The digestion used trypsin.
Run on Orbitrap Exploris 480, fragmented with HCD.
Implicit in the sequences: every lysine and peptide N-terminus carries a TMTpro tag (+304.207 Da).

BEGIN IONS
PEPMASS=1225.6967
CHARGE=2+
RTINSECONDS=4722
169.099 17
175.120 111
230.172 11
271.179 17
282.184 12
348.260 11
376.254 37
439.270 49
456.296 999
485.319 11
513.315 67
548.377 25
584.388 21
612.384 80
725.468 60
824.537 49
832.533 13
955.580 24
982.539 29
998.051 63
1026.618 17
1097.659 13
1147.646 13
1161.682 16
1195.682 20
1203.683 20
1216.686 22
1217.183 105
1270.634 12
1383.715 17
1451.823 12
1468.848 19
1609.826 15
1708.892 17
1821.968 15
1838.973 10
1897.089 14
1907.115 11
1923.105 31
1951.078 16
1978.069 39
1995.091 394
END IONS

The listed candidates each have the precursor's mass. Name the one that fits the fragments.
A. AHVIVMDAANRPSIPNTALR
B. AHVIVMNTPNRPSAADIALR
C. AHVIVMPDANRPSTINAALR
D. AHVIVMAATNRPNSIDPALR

D, sequence AHVIVMAATNRPNSIDPALR.

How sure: 0.99
Peaks accounted for:
456.296,y4
1995.091,b16
175.120,y1
1217.183,prec-NH3^2
612.384,b3
513.315,b2
998.051,b16^2
725.468,b4
439.270,y4-NH3
824.537,b5
1978.069,b16-NH3
376.254,b1
982.539,y9
955.580,b6
1216.686,prec-H2O^2
584.388,a3
1468.848,b11
169.099,int(PA)
1026.618,b7
271.179,y2-NH3
1708.892,y16-NH3
1821.968,y17-NH3
1609.826,y15-NH3
1097.659,b8
1451.823,b11-NH3
282.184,int(PAL)
485.319,a2
348.260,a1